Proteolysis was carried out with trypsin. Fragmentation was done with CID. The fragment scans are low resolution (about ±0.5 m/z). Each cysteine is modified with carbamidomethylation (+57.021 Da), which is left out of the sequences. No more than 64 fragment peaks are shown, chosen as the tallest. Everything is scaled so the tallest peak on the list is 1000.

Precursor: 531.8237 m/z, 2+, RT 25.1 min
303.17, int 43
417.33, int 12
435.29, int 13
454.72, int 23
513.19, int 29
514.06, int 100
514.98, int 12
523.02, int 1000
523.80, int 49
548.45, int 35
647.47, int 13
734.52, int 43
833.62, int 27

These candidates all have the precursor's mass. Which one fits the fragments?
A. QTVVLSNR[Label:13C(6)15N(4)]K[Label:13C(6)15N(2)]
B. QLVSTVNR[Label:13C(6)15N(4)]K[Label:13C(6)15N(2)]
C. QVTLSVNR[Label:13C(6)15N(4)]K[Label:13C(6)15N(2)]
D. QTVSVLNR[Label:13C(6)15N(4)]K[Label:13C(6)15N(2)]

QTVSVLNR[Label:13C(6)15N(4)]K[Label:13C(6)15N(2)], candidate D. Matches among the b and y ions: 5 for A, 2 for B, 3 for C and 8 for D.

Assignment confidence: almost certain, 99%
Interpreted peaks: 303.17 [y(2)-18], 417.33 [y(3)-18], 435.29 [y(3)], 454.72 [b(8)^2], 523.02 [precursor-18^2], 548.45 [y(4)], 647.47 [y(5)], 734.52 [y(6)], 833.62 [y(7)]